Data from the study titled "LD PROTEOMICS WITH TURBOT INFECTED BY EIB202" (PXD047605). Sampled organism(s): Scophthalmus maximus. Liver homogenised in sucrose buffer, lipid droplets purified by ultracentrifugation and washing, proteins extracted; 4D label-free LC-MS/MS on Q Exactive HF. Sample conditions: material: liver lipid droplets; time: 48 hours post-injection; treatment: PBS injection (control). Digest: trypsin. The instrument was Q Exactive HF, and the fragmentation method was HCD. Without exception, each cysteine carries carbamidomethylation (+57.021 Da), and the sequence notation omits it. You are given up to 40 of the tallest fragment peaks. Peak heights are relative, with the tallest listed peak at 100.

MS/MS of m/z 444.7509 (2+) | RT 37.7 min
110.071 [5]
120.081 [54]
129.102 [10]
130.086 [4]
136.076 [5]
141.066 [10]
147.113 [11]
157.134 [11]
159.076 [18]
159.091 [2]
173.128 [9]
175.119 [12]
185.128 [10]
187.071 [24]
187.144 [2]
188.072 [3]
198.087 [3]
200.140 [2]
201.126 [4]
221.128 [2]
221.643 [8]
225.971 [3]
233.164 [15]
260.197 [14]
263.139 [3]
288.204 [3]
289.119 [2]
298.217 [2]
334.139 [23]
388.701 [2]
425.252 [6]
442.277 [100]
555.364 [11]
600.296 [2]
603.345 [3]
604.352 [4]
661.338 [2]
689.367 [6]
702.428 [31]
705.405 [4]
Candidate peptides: {"GEFIPGLR": 0.99}
PTMs: none | Formula: C41H65N11O11 | Monoisotopic mass: 887.4865 Da | Share of listed intensity explained: 65% | Backbone bonds with an ion: 5 of 7 | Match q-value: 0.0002 | Order taken from the database: G1-E2, P5-G6
Peak labels:
110.071 [5] ?
120.081 [54] immonium F
129.102 [10] ?
130.086 [4] ?
136.076 [5] ?
141.066 [10] ?
147.113 [11] ?
157.134 [11] ?
159.076 [18] a(2)
159.091 [2] ?
173.128 [9] ?
175.119 [12] y(1)
185.128 [10] ?
187.071 [24] b(2)
187.144 [2] ?
188.072 [3] ?
198.087 [3] ?
200.140 [2] ?
201.126 [4] ?
221.128 [2] ?
221.643 [8] y(4)(2+)
225.971 [3] ?
233.164 [15] ?
260.197 [14] ?
263.139 [3] ?
288.204 [3] y(2)
289.119 [2] ?
298.217 [2] ?
334.139 [23] b(3)
388.701 [2] ?
425.252 [6] y(4)-NH3
442.277 [100] y(4)
555.364 [11] y(5)
600.296 [2] ?
603.345 [3] ?
604.352 [4] ?
661.338 [2] ?
689.367 [6] ?
702.428 [31] y(6)
705.405 [4] ?